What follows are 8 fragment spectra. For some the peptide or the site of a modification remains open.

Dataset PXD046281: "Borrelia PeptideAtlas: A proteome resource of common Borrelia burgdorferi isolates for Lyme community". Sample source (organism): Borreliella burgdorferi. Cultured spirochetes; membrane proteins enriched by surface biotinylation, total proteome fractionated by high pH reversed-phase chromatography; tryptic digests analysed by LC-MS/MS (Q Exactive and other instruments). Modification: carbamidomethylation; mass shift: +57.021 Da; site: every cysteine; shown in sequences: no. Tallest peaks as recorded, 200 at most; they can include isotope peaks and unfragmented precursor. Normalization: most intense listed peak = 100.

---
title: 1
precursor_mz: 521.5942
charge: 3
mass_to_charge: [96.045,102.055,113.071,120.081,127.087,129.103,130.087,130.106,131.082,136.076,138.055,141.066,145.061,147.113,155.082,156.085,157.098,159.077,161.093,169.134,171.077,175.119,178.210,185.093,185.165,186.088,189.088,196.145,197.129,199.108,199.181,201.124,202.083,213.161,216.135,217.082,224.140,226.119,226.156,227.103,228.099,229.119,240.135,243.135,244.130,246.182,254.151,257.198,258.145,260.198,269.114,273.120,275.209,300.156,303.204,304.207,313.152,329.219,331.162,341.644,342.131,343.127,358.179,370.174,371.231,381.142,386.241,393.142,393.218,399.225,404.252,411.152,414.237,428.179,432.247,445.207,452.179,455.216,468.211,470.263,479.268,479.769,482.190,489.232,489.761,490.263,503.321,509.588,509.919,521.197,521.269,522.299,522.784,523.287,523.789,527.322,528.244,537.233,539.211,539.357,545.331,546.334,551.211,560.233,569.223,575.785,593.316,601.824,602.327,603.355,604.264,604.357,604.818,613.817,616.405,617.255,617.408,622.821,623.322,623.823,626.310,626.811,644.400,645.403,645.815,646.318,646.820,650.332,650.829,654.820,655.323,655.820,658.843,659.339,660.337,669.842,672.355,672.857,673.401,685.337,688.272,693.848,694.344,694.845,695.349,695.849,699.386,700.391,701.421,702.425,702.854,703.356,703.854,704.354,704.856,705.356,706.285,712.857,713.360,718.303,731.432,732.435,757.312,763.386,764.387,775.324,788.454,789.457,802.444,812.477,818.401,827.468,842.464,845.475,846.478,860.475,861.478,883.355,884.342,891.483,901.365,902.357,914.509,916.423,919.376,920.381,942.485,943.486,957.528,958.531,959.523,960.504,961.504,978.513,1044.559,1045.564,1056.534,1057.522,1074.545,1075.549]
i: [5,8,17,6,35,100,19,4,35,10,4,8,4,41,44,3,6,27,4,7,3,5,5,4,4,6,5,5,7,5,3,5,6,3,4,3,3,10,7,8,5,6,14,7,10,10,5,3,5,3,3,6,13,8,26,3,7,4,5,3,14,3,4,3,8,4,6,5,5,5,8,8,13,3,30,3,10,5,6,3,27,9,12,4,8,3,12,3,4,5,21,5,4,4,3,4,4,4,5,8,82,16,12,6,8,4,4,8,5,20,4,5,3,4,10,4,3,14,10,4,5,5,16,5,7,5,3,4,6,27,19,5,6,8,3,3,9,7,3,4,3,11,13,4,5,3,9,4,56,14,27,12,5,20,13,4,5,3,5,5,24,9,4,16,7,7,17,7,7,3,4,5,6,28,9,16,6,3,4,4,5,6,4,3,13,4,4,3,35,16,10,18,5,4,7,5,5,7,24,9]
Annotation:
147.113 → y1
246.182 → y2
303.204 → y3
432.247 → y4
545.331 → y5
644.400 → y6
701.421 → y7
788.454 → y8
845.475 → y9
960.504 → y10
1074.545 → y11
601.824 → y12^2+
659.339 → y13^2+
702.854 → y14^2+
159.077 → b2
489.232 → b5
718.303 → b7
775.324 → b8
919.376 → b10
129.103 → y1-18
130.087 → y1-17
414.237 → y4-18
527.322 → y5-18
827.468 → y9-18
942.485 → y10-18
1056.534 → y11-18
1057.522 → y11-17
593.316 → y12-17^2+
650.332 → y13-18^2+
650.829 → y13-17^2+
693.848 → y14-18^2+
694.344 → y14-17^2+
141.066 → b2-18
228.099 → b3-18
343.127 → b4-18
757.312 → b8-18
901.365 → b10-18
902.357 → b10-17
131.082 → a2
145.061 → GS internal
157.098 → GV internal
161.093 → TS-28 internal
171.077 → TS-18 internal
185.165 → VL-28 internal
189.088 → TS internal
202.083 → GSG internal
213.161 → VL internal
216.135 → DK-28 internal
243.135 → LE internal
244.130 → DK internal
300.156 → LEG internal
313.152 → SDK-18 internal
331.162 → SDK internal
358.179 → DKN internal
399.225 → GVLE internal
445.207 → SDKN internal
102.055 → immonium E
130.106 → y1-18 M+1
304.207 → y3 M+1
546.334 → y5 M+1
602.327 → y12^2+ M+1
645.403 → y6 M+1
694.845 → y14-17^2+ M+1
695.349 → y14-17^2+ M+2
695.849 → y14-17^2+ M+3
702.425 → y7 M+1
703.356 → y14^2+ M+1
703.854 → y14^2+ M+2
789.457 → y8 M+1
846.478 → y9 M+1
920.381 → b10 M+1
943.486 → y10-18 M+1
961.504 → y10 M+1
1075.549 → y11 M+1
Potential peptides:
1) GTSDKNN[+0.9840]GSGVLEGVK, highly likely
2) GTSDKN[+0.9840]NGSGVLEGVK, less likely
Precursor neutral mass: 1561.761 Da
Order not fixed by the main ion series: G1-T2

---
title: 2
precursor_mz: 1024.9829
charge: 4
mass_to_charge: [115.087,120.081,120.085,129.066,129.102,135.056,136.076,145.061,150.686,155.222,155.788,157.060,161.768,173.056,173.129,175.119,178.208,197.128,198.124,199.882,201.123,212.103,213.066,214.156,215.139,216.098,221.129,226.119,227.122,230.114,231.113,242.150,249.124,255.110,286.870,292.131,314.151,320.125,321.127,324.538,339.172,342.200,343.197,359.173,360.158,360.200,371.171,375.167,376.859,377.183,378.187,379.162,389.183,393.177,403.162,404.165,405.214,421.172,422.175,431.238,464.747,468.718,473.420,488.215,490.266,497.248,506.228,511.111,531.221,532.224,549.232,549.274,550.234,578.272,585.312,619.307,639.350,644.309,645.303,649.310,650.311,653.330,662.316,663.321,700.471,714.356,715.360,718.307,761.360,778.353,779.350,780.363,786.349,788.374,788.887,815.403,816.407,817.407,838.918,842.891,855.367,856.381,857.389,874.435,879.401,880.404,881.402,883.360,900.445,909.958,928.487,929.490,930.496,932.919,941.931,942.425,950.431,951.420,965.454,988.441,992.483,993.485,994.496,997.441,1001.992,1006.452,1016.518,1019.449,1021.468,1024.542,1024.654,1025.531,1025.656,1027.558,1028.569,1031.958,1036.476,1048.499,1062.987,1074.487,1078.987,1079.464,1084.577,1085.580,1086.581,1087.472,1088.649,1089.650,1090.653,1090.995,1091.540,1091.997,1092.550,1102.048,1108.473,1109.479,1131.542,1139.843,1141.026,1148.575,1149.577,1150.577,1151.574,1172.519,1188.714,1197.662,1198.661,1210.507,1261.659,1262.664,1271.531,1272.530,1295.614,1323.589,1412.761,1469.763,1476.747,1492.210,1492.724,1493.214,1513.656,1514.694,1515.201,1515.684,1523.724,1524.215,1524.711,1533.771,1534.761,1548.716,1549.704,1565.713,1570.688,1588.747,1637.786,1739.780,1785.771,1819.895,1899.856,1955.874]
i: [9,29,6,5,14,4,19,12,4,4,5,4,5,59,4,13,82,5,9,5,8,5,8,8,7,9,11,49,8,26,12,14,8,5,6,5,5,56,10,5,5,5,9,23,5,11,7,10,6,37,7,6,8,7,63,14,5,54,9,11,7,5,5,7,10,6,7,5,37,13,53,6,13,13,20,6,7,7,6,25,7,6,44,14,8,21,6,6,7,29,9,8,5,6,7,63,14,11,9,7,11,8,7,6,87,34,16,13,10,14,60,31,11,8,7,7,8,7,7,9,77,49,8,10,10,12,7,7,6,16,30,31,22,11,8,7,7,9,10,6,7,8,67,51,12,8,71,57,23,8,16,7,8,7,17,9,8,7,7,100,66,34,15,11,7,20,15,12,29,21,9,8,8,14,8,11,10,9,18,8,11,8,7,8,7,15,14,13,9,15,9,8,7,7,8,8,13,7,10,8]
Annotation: -
Potential peptides: no confident match
Precursor neutral mass: 4095.902 Da

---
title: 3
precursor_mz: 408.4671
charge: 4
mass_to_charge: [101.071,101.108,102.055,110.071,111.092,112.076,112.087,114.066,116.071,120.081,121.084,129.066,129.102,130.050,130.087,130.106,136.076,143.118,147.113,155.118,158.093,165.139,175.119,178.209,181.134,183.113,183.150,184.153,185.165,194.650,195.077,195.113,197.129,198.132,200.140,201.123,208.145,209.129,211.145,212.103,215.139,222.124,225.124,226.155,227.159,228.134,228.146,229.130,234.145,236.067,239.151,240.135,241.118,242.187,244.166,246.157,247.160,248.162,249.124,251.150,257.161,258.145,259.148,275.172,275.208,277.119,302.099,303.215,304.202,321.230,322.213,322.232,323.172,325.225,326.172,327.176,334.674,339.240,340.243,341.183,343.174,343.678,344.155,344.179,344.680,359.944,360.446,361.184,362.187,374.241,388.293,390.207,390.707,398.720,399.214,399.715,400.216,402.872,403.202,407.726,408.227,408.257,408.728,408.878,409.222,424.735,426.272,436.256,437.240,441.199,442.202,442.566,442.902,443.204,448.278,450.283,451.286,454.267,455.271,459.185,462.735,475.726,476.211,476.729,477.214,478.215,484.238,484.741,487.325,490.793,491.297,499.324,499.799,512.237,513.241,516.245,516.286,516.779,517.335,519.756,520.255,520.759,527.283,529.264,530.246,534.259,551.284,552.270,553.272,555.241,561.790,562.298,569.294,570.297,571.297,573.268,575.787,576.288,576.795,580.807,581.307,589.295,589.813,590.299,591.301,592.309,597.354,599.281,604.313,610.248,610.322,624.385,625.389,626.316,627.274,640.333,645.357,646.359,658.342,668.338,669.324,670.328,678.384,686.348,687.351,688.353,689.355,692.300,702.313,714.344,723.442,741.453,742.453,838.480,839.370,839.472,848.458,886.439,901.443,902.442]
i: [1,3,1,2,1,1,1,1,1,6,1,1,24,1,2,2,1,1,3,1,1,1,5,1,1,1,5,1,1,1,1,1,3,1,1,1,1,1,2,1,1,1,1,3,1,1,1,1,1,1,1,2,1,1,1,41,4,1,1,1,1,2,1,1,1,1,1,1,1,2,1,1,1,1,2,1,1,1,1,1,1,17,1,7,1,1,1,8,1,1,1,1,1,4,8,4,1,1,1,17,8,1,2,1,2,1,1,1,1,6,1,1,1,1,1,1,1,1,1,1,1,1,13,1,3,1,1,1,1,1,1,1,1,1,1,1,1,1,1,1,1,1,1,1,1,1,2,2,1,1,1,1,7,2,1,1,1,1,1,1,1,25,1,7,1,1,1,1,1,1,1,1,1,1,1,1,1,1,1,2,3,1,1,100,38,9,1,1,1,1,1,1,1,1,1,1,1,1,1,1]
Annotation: -
Potential peptides: not identified
Precursor neutral mass: 1629.839 Da

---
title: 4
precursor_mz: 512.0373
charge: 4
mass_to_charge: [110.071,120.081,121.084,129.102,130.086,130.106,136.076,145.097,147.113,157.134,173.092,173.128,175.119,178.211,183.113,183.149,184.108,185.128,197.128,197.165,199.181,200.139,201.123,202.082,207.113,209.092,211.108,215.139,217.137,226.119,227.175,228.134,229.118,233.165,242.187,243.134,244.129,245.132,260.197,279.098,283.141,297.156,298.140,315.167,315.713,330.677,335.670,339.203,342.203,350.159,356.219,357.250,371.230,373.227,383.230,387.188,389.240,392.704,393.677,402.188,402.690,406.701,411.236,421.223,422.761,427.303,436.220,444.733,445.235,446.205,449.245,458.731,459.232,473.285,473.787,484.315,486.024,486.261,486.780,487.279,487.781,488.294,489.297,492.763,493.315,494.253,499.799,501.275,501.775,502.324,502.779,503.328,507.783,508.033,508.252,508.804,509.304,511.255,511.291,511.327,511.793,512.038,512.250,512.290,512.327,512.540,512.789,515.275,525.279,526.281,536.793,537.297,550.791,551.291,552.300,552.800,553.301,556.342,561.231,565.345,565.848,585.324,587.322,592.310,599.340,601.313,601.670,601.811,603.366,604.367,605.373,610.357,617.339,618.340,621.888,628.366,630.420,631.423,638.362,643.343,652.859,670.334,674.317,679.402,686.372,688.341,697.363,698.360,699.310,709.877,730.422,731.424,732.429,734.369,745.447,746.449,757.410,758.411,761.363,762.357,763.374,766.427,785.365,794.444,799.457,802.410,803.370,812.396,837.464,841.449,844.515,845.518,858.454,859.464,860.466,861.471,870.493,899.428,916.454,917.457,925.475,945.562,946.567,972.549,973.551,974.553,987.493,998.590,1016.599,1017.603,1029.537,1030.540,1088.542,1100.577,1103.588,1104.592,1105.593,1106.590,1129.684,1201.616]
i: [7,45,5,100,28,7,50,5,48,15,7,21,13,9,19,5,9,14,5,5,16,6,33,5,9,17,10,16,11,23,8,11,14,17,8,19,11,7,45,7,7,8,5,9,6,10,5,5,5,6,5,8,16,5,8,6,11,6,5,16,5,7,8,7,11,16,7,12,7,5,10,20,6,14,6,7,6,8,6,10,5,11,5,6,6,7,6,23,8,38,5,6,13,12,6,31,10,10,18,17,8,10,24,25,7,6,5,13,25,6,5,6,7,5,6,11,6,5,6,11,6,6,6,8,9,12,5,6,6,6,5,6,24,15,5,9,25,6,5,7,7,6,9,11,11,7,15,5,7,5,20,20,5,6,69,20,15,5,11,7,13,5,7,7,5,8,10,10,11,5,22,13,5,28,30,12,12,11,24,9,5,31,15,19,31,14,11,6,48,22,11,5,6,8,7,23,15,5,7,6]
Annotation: -
Potential peptides: no confident match
Precursor neutral mass: 2044.120 Da

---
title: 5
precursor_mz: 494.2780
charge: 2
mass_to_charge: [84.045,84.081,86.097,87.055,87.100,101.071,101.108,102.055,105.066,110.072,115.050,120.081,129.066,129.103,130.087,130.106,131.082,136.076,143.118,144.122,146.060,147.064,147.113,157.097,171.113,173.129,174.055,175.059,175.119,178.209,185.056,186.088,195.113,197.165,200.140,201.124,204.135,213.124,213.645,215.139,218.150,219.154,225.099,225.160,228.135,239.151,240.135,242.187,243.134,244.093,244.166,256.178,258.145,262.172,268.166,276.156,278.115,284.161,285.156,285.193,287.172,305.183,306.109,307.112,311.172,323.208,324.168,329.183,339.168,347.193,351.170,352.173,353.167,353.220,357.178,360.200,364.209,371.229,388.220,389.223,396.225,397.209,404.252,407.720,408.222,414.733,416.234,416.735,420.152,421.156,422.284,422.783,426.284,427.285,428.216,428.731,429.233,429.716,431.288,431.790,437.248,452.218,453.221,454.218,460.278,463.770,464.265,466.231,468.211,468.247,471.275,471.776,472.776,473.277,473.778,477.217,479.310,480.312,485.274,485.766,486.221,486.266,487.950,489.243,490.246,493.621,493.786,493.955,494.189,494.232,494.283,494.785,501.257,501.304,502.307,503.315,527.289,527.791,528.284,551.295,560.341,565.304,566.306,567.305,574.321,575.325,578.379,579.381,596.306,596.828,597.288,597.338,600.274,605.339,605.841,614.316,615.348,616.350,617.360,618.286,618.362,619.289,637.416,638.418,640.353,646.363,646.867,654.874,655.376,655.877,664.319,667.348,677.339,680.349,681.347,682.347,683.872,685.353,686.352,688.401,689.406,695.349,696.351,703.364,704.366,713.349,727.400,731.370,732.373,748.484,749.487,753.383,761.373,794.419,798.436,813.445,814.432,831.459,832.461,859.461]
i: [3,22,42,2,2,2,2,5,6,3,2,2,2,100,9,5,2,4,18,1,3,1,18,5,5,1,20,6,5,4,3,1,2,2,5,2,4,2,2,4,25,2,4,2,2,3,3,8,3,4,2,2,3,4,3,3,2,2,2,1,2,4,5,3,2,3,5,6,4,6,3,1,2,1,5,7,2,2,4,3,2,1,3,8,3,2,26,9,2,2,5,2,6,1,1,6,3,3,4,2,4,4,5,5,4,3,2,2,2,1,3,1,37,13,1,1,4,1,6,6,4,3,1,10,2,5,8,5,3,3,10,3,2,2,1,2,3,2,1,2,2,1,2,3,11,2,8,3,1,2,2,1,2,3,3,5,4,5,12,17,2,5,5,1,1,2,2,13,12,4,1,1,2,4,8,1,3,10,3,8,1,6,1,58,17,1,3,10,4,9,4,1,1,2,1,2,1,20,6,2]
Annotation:
147.113 → y1
218.150 → y2
347.193 → y3
460.278 → y4
574.321 → y5
703.364 → y6
831.459 → y7
416.234 → y7^2+
527.289 → b4
129.103 → y1-18
130.087 → y1-17
200.140 → y2-18
201.124 → y2-17
329.183 → y3-18
685.353 → y6-18
813.445 → y7-18
814.432 → y7-17
407.720 → y7-17^2+
493.786 → parent^2+
339.168 → ENI-18 internal
357.178 → ENI internal
428.216 → NIEA internal
485.274 → KENI internal
486.221 → ENIE internal
84.045 → immonium E-18
84.081 → immonium K-17
86.097 → immonium L/I
87.055 → immonium N
101.108 → immonium K
102.055 → immonium E
87.100 → immonium L/I M+1
130.106 → y1-18 M+1
219.154 → y2 M+1
408.222 → y7-17^2+ M+1
416.735 → y7^2+ M+1
528.284 → b4 M+1
575.325 → y5 M+1
686.352 → y6-18 M+1
704.366 → y6 M+1
832.461 → y7 M+1
Potential peptides:
1) [+42.0106]-LKENIEAK via the M+1 peak, highly likely
Precursor neutral mass: 986.541 Da (M+1 peak)
Order not fixed by the main ion series: none

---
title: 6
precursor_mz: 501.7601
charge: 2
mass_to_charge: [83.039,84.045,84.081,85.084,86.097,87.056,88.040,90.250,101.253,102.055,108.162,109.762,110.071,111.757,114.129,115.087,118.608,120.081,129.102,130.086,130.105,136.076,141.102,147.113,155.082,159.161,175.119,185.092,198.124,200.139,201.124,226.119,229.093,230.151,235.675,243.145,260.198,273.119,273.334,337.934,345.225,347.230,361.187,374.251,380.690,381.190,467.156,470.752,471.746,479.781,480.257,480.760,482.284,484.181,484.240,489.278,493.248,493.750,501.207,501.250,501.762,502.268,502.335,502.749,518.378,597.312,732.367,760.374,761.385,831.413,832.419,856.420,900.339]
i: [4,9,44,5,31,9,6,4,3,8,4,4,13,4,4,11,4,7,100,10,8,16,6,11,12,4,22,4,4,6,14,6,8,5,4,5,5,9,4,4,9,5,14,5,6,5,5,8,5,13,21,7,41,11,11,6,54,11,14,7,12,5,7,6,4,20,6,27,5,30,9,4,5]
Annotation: -
Potential peptides: unassigned
Precursor neutral mass: 1001.506 Da

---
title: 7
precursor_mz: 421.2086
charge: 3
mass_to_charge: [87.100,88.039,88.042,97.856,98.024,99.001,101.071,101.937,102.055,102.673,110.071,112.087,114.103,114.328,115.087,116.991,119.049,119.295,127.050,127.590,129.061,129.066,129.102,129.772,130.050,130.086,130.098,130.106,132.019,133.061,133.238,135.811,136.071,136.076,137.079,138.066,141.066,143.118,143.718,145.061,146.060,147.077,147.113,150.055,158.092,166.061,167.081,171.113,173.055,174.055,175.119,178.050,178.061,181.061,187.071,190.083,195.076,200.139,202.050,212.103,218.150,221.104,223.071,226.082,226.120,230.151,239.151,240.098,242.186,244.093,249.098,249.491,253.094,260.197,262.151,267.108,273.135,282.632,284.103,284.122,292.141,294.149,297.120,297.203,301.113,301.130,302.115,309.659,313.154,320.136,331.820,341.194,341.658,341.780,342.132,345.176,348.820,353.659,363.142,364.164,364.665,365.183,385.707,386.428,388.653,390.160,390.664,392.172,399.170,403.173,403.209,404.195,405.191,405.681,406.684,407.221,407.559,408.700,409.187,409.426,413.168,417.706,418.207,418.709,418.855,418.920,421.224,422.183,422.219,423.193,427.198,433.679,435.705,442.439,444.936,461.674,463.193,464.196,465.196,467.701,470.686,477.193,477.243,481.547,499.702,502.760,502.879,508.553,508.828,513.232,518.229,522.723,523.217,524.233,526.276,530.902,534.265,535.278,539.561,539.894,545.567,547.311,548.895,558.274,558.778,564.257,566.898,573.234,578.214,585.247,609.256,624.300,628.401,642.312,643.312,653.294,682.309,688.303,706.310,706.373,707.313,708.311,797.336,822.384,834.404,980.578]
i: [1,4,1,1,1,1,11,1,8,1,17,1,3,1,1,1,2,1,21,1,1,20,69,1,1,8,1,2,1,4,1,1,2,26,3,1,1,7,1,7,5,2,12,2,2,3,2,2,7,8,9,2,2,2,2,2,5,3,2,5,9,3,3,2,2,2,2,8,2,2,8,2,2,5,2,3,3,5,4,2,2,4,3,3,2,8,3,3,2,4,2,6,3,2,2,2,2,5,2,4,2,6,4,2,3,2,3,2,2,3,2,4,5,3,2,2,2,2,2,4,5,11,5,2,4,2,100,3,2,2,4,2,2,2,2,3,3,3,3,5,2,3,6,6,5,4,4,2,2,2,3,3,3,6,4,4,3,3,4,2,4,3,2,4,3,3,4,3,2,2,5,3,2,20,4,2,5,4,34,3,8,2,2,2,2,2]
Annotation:
147.113 → y1
294.149 → y2
423.193 → y3
609.256 → y5
706.310 → y6
353.659 → y6^2+
834.404 → y7
417.706 → y7^2+
502.760 → y9^2+
129.102 → y1-18
130.086 → y1-17
230.151 → y2-64
642.312 → y6-64
688.303 → y6-18
385.707 → y7-64^2+
408.700 → y7-18^2+
240.098 → b2-18
297.120 → b3-18
102.055 → a1
284.122 → PGE internal
413.168 → PGEE internal
101.071 → immonium Q
418.207 → y7^2+ M+1
418.709 → y7^2+ M+2
643.312 → y6-64 M+1
707.313 → y6 M+1
708.311 → y6 M+2
Potential peptides:
1) EQGIKPGEEM[+15.9949]K, almost certain
Precursor neutral mass: 1260.604 Da
Order not fixed by the main ion series: E1-Q2, G3-I4, G7-E8

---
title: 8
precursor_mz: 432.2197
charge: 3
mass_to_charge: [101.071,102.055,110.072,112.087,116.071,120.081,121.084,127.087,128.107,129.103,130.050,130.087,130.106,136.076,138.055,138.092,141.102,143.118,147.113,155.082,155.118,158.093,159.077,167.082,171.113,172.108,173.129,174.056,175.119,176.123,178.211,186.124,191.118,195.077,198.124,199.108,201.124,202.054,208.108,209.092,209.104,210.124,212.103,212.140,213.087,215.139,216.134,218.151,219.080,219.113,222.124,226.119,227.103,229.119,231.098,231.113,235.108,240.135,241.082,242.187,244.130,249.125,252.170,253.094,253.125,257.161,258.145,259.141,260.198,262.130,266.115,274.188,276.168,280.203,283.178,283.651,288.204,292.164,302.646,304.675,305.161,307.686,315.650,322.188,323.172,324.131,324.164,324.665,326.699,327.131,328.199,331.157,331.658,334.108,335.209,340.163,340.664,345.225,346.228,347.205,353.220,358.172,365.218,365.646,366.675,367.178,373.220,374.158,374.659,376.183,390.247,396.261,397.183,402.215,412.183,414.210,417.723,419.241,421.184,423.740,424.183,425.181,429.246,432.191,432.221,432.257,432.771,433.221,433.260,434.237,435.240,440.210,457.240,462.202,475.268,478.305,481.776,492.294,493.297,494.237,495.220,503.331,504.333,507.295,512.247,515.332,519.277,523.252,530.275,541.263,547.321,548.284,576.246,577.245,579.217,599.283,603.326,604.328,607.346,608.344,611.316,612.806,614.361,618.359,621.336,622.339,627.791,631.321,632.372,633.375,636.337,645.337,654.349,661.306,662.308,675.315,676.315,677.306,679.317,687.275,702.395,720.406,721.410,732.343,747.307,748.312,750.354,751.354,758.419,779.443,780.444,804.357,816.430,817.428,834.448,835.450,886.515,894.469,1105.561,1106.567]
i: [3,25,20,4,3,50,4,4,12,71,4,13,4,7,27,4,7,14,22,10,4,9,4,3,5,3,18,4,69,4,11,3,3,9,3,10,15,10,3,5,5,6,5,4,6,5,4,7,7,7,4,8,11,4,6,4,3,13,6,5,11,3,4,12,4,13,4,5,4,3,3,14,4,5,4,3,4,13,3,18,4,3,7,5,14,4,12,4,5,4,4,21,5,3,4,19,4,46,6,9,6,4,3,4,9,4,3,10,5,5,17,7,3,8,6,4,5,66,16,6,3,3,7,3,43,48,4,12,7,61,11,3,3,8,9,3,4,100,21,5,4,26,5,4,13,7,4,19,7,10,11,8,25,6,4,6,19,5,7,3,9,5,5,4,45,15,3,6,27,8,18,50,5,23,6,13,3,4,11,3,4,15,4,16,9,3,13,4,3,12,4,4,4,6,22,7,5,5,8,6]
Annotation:
147.113 → y1
199.108 → y3^2+
645.337 → y5
323.172 → y5^2+
758.419 → y6
244.130 → b2
750.354 → b6
129.103 → y1-18
130.087 → y1-17
292.164 → y2-18
226.119 → b2-18
227.103 → b2-17
631.321 → b5-18
732.343 → b6-18
366.675 → b6-18^2+
440.210 → b7-18^2+
216.134 → a2
102.055 → immonium E
120.081 → immonium F
136.076 → immonium Y
121.084 → immonium F M+1
130.106 → y1-18 M+1
367.178 → b6-18^2+ M+1
751.354 → b6 M+1
Potential peptides:
1) KN[+0.9840]EYLTFSYK via the M+1 peak, almost certain
Precursor neutral mass: 1293.637 Da (M+1 peak)
Order not fixed by the main ion series: K1-N2, E3-Y4, S8-Y9